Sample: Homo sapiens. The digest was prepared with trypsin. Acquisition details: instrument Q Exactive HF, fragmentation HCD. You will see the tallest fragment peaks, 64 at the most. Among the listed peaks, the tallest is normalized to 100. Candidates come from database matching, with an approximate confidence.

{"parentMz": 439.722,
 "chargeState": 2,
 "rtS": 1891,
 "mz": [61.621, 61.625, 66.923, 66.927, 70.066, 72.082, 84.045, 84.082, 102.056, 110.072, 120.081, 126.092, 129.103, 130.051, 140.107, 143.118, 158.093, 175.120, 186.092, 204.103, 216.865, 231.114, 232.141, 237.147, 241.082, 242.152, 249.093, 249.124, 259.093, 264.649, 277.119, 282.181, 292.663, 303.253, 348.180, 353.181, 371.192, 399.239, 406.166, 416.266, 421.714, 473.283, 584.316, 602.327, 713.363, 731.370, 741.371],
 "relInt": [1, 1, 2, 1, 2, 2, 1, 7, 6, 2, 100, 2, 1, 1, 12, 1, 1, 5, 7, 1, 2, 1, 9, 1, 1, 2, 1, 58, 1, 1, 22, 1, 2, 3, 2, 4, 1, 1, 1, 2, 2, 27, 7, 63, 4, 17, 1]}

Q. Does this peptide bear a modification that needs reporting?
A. Yes. Modification list: propionylation on K5.

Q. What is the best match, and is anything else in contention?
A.
* FEEGK[Propionyl]GR, high

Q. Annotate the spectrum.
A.
| m/z | ion |
|---|---|
| 175.120 | y1 |
| 232.141 | y2 |
| 416.266 | y3 |
| 473.283 | y4 |
| 237.147 | y4++ |
| 602.327 | y5 |
| 731.370 | y6 |
| 277.119 | b2 |
| 406.166 | b3 |
| 158.093 | y1-NH3 |
| 399.239 | y3-NH3 |
| 584.316 | y5-H2O |
| 292.663 | y5-H2O++ |
| 713.363 | y6-H2O |
| 249.124 | a2 |
| 241.082 | internal-EE-H2O |
| 242.152 | internal-GK[Propionyl] |
| 259.093 | internal-EE |
| 353.181 | internal-EGK[Propionyl]-H2O |
| 371.192 | internal-EGK[Propionyl] |
| 84.045 | immonium E-H2O |
| 102.056 | immonium E |
| 120.081 | immonium F |

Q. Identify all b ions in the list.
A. b2 and b3.

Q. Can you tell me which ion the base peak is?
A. At m/z 120.081 the ion is immonium F, which denotes the immonium ion of phenylalanine.

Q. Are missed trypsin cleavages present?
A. Zero.